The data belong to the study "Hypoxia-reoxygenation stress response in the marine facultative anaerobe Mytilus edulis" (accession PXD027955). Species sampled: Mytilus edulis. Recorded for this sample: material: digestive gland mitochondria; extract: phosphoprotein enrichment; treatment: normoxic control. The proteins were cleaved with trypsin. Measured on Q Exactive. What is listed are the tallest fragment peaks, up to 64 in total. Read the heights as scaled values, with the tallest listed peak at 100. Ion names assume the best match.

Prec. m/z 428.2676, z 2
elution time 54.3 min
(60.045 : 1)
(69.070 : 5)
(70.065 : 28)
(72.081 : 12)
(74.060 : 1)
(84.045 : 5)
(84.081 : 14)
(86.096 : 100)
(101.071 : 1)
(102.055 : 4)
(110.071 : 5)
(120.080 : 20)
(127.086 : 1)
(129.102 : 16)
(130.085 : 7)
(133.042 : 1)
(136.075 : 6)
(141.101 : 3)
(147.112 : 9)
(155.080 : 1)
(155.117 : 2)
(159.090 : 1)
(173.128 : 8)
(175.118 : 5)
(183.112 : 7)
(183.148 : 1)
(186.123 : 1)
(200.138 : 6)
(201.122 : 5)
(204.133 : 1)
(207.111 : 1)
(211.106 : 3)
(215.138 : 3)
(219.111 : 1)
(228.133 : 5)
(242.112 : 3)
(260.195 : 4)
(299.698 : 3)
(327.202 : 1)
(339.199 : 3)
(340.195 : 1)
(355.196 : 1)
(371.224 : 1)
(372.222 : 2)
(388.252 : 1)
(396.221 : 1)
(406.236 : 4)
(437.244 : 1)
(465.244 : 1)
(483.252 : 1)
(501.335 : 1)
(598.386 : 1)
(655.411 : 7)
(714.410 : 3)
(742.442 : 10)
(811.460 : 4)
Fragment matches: 147.112 y1 +K, 260.195 y2 +I, 388.252 y3 +Q, 501.335 y4 +L, 598.386 y5 +P, 299.698 y5++, 655.411 y6 +G, 742.442 y7 +S, 201.122 b2 +IS, 355.196 b4 +GP, 129.102 y1-H2O, 130.085 y1-NH3, 371.224 y3-NH3, 183.112 b2-H2O, 173.128 a2, 327.202 a4, 127.086 internal GP-CO, 155.080 internal GP, 242.112 internal SGP, 339.199 internal PLQ, 396.221 internal GPLQ, 60.045 immonium S, 70.065 immonium P, 84.045 immonium Q-NH3, 84.081 immonium K-NH3, 86.096 immonium L/I, 101.071 immonium Q
First choice: ISGPLQIK [99%]
Calculated mass: 854.5226 Da
Bond coverage: 7 of 7
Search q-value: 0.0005
Protein's organism: Mytilus edulis
Order taken from the database: none